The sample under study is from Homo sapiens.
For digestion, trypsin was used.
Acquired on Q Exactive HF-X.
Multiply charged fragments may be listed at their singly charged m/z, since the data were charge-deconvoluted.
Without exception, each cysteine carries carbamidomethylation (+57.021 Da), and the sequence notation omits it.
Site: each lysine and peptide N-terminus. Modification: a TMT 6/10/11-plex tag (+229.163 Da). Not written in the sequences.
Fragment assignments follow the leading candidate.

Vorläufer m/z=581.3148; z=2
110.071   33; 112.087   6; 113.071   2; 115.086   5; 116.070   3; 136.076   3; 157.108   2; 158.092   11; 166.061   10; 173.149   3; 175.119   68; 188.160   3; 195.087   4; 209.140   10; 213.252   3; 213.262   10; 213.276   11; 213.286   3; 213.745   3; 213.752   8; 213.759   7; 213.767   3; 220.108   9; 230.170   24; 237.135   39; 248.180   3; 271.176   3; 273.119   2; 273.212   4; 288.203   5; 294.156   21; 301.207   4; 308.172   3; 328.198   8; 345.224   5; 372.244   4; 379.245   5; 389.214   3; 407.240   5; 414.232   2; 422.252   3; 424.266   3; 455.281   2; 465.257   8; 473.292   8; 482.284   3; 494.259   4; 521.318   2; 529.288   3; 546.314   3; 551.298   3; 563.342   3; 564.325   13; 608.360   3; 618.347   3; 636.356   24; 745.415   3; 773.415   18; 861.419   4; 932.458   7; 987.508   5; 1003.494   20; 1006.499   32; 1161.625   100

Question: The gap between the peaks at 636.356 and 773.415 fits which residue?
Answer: Taking the difference yields 137.059, in agreement with histidine (H), residue mass 137.059.

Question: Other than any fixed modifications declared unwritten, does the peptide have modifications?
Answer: No reportable modification.

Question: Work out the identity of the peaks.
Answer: {"175.119": "y1", "389.214": "y3", "861.419": "y7", "301.207": "b1", "372.244": "b2", "473.292": "b3", "636.356": "b4", "773.415": "b5", "987.508": "b7", "494.259": "b7++", "157.108": "y1-H2O", "158.092": "y1-NH3", "273.119": "y2-NH3", "455.281": "b3-H2O", "618.347": "b4-H2O", "273.212": "a1", "608.360": "a4", "745.415": "a5", "1161.625": "prec", "110.071": "imm(H)", "112.087": "imm(R-NH3)", "136.076": "imm(Y)", "230.170": "whole tag"}

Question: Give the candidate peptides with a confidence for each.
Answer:
* AATYHVDR, 95%

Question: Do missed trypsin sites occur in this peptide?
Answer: No, none.

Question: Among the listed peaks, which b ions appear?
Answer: b1, b2, b3, b4, b5 and b7.

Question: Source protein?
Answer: Serpin B3 (SERPINB3, P29508), residues 70 to 77 (shared; other genes: 1).

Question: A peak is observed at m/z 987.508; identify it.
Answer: Identity of m/z 987.508: b7 - the first 7 residues (AATYHVD), charge 1+.